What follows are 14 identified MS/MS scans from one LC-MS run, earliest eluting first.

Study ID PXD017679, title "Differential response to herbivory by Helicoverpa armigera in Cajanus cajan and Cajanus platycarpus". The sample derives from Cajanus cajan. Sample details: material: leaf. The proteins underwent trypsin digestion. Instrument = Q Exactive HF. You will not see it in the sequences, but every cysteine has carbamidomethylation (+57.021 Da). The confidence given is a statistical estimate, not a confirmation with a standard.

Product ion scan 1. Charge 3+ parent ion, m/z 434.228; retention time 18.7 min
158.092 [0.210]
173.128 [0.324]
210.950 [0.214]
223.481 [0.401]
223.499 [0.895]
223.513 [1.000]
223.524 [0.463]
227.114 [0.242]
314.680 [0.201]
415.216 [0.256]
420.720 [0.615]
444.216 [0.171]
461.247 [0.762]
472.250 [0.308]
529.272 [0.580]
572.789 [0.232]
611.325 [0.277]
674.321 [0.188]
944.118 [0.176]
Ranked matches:
* SRLDRPDQTGR (very likely, 90%)
Matched intensity: 48%; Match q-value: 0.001; Order not shown by the fragments: S1-R2, L3-D4, P6-D7, Q8-R11
What each peak is:
y4	461.247
y7++	415.216
y9++	529.272
b4	472.250
b5++	314.680
b7++	420.720
y1-NH3	158.092
y4-NH3	444.216
b2-NH3	227.114
b5-NH3	611.325

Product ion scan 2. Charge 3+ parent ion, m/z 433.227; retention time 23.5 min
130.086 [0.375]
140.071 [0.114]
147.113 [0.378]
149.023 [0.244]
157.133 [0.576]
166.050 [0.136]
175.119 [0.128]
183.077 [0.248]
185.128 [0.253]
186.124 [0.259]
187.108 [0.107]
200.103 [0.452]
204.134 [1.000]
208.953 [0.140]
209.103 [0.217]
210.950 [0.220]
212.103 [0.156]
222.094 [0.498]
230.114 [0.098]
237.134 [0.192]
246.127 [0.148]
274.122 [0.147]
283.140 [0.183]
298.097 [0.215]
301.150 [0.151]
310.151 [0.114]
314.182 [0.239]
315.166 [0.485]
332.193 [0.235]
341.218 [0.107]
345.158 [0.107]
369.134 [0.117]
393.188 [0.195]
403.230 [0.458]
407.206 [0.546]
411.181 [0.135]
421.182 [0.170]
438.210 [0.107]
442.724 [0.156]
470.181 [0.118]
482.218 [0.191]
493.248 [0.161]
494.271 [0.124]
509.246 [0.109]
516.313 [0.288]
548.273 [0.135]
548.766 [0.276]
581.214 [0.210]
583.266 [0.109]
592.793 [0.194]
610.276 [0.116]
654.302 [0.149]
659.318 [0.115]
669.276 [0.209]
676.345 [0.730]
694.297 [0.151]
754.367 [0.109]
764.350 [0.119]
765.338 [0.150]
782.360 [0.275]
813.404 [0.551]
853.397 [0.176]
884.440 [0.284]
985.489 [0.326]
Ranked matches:
* IAQTAHCIAQGK (near certain, 99%)
Matched intensity: 75%; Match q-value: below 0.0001; Order not shown by the fragments: none
What each peak is:
y1	147.113
y2	204.134
y3	332.193
y4	403.230
y5	516.313
y6	676.345
y7	813.404
y7++	407.206
y8	884.440
y8++	442.724
y9	985.489
y9++	493.248
y11++	592.793
b2	185.128
b7	782.360
y1-NH3	130.086
y2-H2O	186.124
y2-NH3	187.108
y3-H2O	314.182
y3-NH3	315.166
y6-NH3	659.318
y10-H2O++	548.273
y10-NH3++	548.766
b7-H2O	764.350
b7-NH3	765.338
a2	157.133
a7	754.367
internal AQ	200.103
internal AH	209.103
internal QT-H2O	212.103
internal QT	230.114
internal CI-CO	246.127
internal CI	274.122
internal AQT-H2O	283.140
internal HC	298.097
internal AQT	301.150
internal TAH	310.151
internal CIA	345.158
internal AHC	369.134
internal HCI	411.181
internal QTAH	438.210
internal TAHC	470.181
internal AHCI	482.218

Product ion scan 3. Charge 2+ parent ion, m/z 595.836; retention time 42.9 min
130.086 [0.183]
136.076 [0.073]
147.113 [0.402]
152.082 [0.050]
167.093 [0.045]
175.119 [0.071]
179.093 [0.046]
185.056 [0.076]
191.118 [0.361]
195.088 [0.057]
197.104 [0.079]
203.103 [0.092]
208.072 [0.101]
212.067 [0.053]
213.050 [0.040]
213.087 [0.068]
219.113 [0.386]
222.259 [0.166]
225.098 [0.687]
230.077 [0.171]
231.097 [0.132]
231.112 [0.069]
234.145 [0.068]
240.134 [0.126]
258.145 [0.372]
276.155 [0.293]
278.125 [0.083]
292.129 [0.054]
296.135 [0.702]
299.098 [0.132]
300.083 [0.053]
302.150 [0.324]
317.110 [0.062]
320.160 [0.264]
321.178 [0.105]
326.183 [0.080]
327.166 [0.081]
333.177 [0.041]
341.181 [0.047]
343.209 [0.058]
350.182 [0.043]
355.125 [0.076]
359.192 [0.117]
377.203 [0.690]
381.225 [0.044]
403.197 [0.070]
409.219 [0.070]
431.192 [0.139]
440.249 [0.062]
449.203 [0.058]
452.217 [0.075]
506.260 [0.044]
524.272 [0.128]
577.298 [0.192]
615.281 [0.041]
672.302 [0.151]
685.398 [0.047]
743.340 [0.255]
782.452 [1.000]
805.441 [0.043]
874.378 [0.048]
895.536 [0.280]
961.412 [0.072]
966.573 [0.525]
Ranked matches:
* SHALPTQLPAR (near certain, 99%)
Matched intensity: 38%; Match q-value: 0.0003; Order not shown by the fragments: S1-H2, T6-L8, P9-A10
What each peak is:
y1	175.119
y3	343.209
y6	685.398
y7	782.452
y8	895.536
y9	966.573
b2	225.098
b3	296.135
b4	409.219
y3-NH3	326.183
b3-H2O	278.125
b7-H2O++	359.192
a2	197.104
a4	381.225
internal PTQ	327.166
internal LPTQ	440.249
Apparently also in the isolation window: DNSMAGYMSSK [z=2] - y1 147.113, b2 230.077, y2 234.145, b3 317.110, y3 321.178, y4 452.217, y5 615.281, y6 672.302, y7 743.340, y8 874.378, y9 961.412

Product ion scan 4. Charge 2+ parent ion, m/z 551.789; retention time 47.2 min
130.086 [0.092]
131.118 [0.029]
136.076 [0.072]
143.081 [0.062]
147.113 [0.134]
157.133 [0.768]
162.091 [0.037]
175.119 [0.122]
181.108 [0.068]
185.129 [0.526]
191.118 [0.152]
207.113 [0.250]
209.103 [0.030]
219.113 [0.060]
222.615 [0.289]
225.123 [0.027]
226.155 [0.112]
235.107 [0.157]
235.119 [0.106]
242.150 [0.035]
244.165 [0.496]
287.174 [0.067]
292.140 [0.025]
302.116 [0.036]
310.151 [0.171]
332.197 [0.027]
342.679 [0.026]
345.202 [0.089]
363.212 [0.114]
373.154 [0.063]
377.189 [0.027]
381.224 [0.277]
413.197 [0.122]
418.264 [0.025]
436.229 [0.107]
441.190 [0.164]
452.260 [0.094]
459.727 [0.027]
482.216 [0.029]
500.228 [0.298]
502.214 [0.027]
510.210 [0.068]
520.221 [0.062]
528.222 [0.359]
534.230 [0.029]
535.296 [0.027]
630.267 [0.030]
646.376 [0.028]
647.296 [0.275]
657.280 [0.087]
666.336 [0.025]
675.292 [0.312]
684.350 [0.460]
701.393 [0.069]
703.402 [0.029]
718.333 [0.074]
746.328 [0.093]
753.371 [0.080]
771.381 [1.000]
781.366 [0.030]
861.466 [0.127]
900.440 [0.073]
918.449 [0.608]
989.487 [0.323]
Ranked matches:
* LAFSMTAHPK (near certain, 99%)
Matched intensity: 67%; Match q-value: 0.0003; Order not shown by the fragments: M5-T6
What each peak is:
y1	147.113
y2	244.165
y3	381.224
y4	452.260
y6	684.350
y6++	342.679
y7	771.381
y8	918.449
y8++	459.727
y9	989.487
b2	185.129
b3	332.197
y1-NH3	130.086
y2-H2O	226.155
y3-H2O	363.212
y5-H2O	535.296
y6-H2O	666.336
y7-H2O	753.371
y7-H2O++	377.189
y8-H2O	900.440
a2	157.133
internal AH-CO	181.108
internal AF-CO	191.118
internal FS-CO	207.113
internal AH	209.103
internal AF	219.113
internal FS	235.107
internal HP	235.119
internal TAH-H2O	292.140
internal TAH	310.151
internal MTAH	441.190

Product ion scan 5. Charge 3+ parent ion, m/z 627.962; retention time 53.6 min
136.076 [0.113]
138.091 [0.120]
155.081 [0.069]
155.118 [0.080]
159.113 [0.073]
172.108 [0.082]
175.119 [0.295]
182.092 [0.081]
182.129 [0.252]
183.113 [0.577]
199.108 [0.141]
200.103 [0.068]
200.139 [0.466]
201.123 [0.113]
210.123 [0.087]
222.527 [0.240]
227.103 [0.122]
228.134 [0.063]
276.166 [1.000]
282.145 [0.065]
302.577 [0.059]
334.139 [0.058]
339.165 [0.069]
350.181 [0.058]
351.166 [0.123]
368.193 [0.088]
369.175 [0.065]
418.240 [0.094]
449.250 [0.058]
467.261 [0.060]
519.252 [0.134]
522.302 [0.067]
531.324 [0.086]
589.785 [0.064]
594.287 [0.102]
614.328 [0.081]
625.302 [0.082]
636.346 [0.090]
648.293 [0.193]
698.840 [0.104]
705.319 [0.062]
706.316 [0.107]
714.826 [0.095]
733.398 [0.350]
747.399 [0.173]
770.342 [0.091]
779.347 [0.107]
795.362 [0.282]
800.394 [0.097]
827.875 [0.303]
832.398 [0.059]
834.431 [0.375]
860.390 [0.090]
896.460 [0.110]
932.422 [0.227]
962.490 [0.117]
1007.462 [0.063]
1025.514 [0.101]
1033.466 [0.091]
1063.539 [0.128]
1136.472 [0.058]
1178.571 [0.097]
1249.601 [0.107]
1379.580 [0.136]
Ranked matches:
* [Gln->pyro-Glu]-QVPEQNGLTHFEAGDTR (very likely, 90%)
Matched intensity: 36%; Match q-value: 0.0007; Order not shown by the fragments: Q1-L8, A13-D15
What each peak is:
y1	175.119
y2	276.166
y5	519.252
y6	648.293
y7	795.362
y8	932.422
y9	1033.466
y13-NH3++	714.826
y14-NH3++	779.347
y15-NH3++	827.875
a2	183.113

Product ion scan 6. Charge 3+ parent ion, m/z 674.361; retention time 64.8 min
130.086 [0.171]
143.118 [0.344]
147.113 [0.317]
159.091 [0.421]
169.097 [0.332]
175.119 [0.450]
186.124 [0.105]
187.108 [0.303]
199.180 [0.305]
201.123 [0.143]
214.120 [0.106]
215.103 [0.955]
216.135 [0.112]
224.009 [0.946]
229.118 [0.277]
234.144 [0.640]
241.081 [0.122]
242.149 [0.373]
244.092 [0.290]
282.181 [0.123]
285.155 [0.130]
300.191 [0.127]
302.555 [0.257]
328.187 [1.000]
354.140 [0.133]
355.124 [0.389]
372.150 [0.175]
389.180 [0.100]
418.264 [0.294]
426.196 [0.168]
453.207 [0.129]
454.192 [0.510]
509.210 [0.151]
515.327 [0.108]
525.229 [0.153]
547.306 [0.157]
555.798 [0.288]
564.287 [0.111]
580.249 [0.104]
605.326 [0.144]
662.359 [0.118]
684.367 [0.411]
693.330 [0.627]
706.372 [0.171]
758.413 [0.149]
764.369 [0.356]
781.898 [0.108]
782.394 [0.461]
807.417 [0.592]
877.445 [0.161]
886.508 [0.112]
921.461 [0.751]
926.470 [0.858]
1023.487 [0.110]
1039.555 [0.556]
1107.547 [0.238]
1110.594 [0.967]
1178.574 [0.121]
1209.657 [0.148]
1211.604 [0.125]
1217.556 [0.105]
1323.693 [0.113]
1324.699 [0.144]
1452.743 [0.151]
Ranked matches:
* VDLIQENVAINQHEAISK (near certain, 99%)
Matched intensity: 55%; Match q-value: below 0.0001; Order not shown by the fragments: V1-D2, I4-Q5, A15-I16
What each peak is:
y1	147.113
y2	234.144
y4	418.264
y5	547.306
y6	684.367
y8	926.470
y9	1039.555
y10	1110.594
y10++	555.798
y11++	605.326
y12	1323.693
y12++	662.359
y13	1452.743
b2	215.103
b3	328.187
b11	1209.657
y1-NH3	130.086
y2-H2O	216.135
y4-NH3++	201.123
y14-H2O++	781.898
y14-NH3++	782.394
a2	187.108
a3	300.191
internal NV-CO	186.124
internal NV	214.120
internal DL	229.118
internal IQ	242.149
internal EN	244.092
internal NVA	285.155
internal QEN-H2O	354.140
internal QEN	372.150
internal NQHE	509.210
y12 iso1	1324.699

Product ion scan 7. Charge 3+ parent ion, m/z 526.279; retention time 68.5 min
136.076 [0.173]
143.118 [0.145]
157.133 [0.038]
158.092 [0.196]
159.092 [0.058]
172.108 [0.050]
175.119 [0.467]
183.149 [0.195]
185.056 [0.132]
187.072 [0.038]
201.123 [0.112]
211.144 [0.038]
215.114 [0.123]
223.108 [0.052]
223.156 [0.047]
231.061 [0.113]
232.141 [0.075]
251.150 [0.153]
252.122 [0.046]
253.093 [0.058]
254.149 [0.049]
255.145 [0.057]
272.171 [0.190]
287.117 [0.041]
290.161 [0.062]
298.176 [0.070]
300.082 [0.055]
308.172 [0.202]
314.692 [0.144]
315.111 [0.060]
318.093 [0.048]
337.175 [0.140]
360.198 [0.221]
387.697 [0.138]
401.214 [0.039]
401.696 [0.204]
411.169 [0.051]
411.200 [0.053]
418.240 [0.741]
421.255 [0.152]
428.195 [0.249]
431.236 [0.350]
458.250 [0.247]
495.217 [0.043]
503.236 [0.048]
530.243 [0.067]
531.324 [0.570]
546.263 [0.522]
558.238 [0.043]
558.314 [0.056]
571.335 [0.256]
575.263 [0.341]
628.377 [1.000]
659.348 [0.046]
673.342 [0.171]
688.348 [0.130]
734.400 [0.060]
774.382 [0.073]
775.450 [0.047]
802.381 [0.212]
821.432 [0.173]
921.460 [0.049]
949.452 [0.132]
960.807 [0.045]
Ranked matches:
* GLHLHDEFPLSVGR (near certain, 99%)
Matched intensity: 57%; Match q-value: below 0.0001; Order not shown by the fragments: G1-H3, S11-V12
What each peak is:
y1	175.119
y2	232.141
y4	418.240
y5	531.324
y6	628.377
y6++	314.692
y7	775.450
b3	308.172
b4	421.255
b5	558.314
b6	673.342
b6++	337.175
b7	802.381
b7++	401.696
b8	949.452
y1-NH3	158.092
y2-NH3	215.114
y4-NH3	401.214
b3-H2O	290.161
a2	143.118
a8	921.460
internal PL-CO	183.149
internal LS	201.123
internal PL	211.144
internal LH-CO	223.156
internal LH	251.150
internal HD	253.093
internal PLS	298.176
internal LHDE	495.217
internal HLHD	503.236

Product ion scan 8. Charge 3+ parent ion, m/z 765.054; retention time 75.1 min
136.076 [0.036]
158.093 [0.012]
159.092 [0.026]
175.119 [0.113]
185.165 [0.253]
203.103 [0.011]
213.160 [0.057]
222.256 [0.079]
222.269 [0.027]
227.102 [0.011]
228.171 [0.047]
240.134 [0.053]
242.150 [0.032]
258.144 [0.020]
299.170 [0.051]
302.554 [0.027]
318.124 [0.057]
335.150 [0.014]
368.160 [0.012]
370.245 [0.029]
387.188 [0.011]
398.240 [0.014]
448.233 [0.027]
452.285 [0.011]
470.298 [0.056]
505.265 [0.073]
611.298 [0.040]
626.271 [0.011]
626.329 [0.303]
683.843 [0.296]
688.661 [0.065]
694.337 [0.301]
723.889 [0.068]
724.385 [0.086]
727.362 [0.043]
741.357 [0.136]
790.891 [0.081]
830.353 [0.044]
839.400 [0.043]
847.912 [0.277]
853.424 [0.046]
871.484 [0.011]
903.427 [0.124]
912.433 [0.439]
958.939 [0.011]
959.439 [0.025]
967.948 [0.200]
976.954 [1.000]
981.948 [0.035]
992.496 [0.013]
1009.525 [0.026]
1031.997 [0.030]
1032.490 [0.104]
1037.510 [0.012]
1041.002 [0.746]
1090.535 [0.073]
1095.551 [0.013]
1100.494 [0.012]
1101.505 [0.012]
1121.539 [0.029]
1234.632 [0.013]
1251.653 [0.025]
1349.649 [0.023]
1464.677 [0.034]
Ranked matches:
* IVKEENVDDIERELYICR (near certain, 99%)
Matched intensity: 89%; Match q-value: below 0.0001; Order not shown by the fragments: I10-E11
What each peak is:
y1	175.119
y2	335.150
y3	448.233
y4	611.298
y5	724.385
y6	853.424
y7	1009.525
y7++	505.265
y9	1251.653
y9++	626.329
y10++	683.843
y11++	741.357
y12++	790.891
y13++	847.912
y14++	912.433
y15++	976.954
y16++	1041.002
y16+++	694.337
y17++	1090.535
y17+++	727.362
b2	213.160
b4	470.298
y1-NH3	158.093
y2-NH3	318.124
y7-NH3	992.496
y8-NH3	1121.539
y9-NH3	1234.632
y10-NH3	1349.649
y11-NH3	1464.677
y13-NH3++	839.400
y14-H2O++	903.427
y15-H2O++	967.948
y16-H2O++	1031.997
y16-NH3++	1032.490
b4-H2O	452.285
a2	185.165
internal VK	228.171
internal KE-H2O	240.134
internal KE	258.144
internal KEE	387.188
Imm-Y	136.076

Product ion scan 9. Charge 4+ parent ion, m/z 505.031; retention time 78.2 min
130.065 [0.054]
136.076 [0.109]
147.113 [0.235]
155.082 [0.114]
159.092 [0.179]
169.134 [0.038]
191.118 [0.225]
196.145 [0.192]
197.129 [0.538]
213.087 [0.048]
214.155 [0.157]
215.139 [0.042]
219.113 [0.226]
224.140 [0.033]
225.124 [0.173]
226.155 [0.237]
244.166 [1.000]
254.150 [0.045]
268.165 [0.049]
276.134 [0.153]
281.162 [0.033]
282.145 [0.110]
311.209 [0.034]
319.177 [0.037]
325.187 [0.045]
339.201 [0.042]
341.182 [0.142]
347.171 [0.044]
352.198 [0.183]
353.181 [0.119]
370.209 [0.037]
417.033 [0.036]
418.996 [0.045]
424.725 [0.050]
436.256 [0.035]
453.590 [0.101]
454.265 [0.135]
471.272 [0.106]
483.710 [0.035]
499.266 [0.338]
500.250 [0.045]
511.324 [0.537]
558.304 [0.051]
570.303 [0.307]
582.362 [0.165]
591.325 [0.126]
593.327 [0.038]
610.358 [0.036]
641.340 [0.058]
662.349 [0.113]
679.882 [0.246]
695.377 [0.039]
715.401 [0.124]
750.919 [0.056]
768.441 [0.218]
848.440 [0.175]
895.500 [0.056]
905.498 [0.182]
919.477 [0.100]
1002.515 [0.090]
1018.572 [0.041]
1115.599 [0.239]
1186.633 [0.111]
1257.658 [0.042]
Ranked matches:
* QIGAFAAPDKIHWAPGLPK (near certain, 99%)
Matched intensity: 71%; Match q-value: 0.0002; Order not shown by the fragments: Q1-A4, P8-I11, P15-L17
What each peak is:
y1	147.113
y2	244.166
y5	511.324
y6	582.362
y7	768.441
y8	905.498
y12++	679.882
y12+++	453.590
y13++	715.401
y14++	750.919
b4	370.209
y2-H2O	226.155
b2-H2O	224.140
b2-NH3	225.124
b3-H2O	281.162
b3-NH3	282.145
b4-H2O	352.198
b4-NH3	353.181
b5-H2O	499.266
b5-NH3	500.250
b6-H2O	570.303
b7-H2O	641.340
a2	214.155
internal PG	155.082
internal AF-CO	191.118
internal PD	213.087
internal AF	219.113
internal PGL	268.165
internal GAF	276.134
internal APGL	339.201
internal PDK	341.182
internal GAFA	347.171
internal PDKI	454.265
internal PDKIH	591.325
Imm-W	159.092

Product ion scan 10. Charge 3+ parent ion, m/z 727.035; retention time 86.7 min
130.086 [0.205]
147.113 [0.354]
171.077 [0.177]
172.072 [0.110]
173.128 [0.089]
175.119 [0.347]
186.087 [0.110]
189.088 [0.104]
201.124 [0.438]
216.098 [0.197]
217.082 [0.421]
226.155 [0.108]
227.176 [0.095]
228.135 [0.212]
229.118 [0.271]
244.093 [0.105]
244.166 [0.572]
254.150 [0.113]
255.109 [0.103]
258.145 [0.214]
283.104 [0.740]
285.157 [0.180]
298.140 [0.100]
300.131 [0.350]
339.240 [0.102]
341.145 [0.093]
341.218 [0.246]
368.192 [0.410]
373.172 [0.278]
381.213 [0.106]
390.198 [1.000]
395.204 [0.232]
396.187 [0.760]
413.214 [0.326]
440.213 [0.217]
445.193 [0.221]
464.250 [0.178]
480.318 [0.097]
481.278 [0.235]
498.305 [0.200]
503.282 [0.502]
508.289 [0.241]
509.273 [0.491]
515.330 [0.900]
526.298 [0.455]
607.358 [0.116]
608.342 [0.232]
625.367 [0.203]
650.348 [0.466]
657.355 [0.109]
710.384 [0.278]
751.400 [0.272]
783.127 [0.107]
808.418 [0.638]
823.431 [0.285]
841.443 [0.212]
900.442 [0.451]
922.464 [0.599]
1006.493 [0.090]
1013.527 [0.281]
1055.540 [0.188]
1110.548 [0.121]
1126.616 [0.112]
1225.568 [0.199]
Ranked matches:
* QGNLLVTDLDSTNGTFINEK (near certain, 99%)
Matched intensity: 71%; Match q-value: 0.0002; Order not shown by the fragments: Q1-G2, T7-D8, S11-T12, N18-E19
What each peak is:
y1	147.113
y3	390.198
y4	503.282
y5	650.348
y6	751.400
y7	808.418
y8	922.464
y10	1110.548
y11	1225.568
b2	186.087
b3	300.131
b4	413.214
b5	526.298
b6	625.367
b8	841.443
y1-NH3	130.086
y2-H2O	258.145
y3-NH3	373.172
y9-NH3	1006.493
b3-NH3	283.104
b4-H2O	395.204
b4-NH3	396.187
b5-H2O	508.289
b5-NH3	509.273
b6-H2O	607.358
b6-NH3	608.342
b8-H2O	823.431
a5	498.305
internal ST-H2O	171.077
internal GN	172.072
internal VT-CO	173.128
internal ST	189.088
internal VT	201.124
internal TN	216.098
internal TD	217.082
internal LL	227.176
internal NL	228.135
internal DL	229.118
internal NE	244.093
internal GNL	285.157
internal NLL	341.218
internal TDLD	445.193
Apparently also in the isolation window: GPVLLSDSSQALLNEENGLPK [z=3] - y2 244.166, b3 254.150, b5 480.318, y6 657.355, y8 900.442, y9 1013.527, b11 1055.540, y10 1126.616

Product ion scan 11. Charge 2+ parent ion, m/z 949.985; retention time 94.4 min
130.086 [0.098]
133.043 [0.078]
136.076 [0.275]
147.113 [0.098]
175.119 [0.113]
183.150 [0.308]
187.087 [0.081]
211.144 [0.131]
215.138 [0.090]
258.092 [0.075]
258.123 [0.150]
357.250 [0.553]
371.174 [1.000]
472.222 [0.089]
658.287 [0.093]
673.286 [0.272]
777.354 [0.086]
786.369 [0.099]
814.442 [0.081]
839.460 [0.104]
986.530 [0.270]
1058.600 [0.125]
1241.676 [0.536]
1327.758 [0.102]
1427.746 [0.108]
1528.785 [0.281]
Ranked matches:
* CPITGEPLTMDDIVPIK (very likely, 90%)
Matched intensity: 72%; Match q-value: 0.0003; Order not shown by the fragments: C1-P2, G5-E6, P7-V14, P15-I16
What each peak is:
y1	147.113
y3	357.250
y11	1241.676
y13	1427.746
y14	1528.785
b2	258.092
b3	371.174
b4	472.222
b6	658.287
y1-NH3	130.086
a1	133.043
internal PI-CO	183.150
internal PI	211.144
internal IT	215.138
internal PLTMDD	673.286

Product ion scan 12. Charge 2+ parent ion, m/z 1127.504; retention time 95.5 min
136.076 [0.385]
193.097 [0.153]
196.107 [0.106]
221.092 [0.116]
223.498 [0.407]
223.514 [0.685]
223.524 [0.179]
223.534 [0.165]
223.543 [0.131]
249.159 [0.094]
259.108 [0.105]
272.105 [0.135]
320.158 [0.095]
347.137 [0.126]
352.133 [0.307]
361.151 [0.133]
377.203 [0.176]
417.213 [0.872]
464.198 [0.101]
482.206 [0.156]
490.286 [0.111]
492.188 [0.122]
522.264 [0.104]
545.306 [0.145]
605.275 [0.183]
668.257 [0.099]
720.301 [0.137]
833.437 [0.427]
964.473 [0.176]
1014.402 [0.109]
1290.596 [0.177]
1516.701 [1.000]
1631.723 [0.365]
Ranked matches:
* GTMGYLDPEYYMSQQLTEK (very likely, 90%)
Matched intensity: 53%; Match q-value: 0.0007; Order not shown by the fragments: G1-G4, Y5-L6, P8-E9, S13-Q15, T17-K19
What each peak is:
y3	377.203
y4	490.286
y7	833.437
y8	964.473
y10	1290.596
y12	1516.701
y13	1631.723
b4	347.137
b3-H2O	272.105
b5-H2O	492.188
b6-H2O	605.275
b7-H2O	720.301
internal GY-CO	193.097
internal GY	221.092
internal MGY	352.133
Imm-Y	136.076

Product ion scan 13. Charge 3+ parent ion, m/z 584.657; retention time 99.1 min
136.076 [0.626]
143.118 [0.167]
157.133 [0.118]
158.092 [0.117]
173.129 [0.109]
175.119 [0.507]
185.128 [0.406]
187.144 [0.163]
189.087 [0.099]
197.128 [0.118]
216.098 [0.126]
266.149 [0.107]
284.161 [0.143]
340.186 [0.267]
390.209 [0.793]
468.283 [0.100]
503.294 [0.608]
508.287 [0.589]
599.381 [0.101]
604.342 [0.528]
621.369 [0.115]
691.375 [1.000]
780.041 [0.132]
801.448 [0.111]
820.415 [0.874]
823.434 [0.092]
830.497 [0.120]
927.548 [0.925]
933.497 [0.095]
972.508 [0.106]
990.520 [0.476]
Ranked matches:
* LALTSLYGLESTISQR (near certain, 99%)
Matched intensity: 69%; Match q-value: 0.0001; Order not shown by the fragments: L1-A2, L3-L6, S14-Q15
What each peak is:
y1	175.119
y3	390.209
y4	503.294
y5	604.342
y6	691.375
y7	820.415
y8	933.497
y9	990.520
b2	185.128
b6	599.381
y1-NH3	158.092
y9-H2O	972.508
b5-H2O	468.283
b8-H2O	801.448
a2	157.133
internal TS	189.087
internal SQ	216.098
Imm-Y	136.076

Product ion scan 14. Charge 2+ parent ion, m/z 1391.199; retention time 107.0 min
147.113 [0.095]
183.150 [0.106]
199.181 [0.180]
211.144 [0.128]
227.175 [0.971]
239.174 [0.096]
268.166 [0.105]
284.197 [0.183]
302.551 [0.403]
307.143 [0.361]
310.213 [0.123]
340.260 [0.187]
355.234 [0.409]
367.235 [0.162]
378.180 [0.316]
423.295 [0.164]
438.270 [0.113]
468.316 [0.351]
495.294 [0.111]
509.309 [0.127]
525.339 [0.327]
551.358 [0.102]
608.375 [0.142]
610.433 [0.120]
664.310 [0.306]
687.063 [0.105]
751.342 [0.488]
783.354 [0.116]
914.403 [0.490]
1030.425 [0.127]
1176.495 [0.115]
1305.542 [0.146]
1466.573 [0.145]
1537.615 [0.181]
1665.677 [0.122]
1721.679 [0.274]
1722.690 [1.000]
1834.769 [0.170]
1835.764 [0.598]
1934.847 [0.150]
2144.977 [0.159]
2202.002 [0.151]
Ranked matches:
* ILILGAGPIVIGQACEFDYSGTQACK (very likely, 90%)
Matched intensity: 55%; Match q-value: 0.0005; Order not shown by the fragments: L4-V10, G12-C15, F17-D18, G21-Q23
What each peak is:
y1	147.113
y2	307.143
y3	378.180
y6	664.310
y7	751.342
y8	914.403
y10	1176.495
y11	1305.542
y15	1721.679
y16	1834.769
b2	227.175
b3	340.260
a2	199.181
internal PI-CO	183.150
internal PI	211.144
internal GPI	268.166
internal ILG	284.197
internal PIV	310.213
internal ILGA	355.234
internal GPIV	367.235
internal PIVI	423.295
internal PIVIGQ	608.375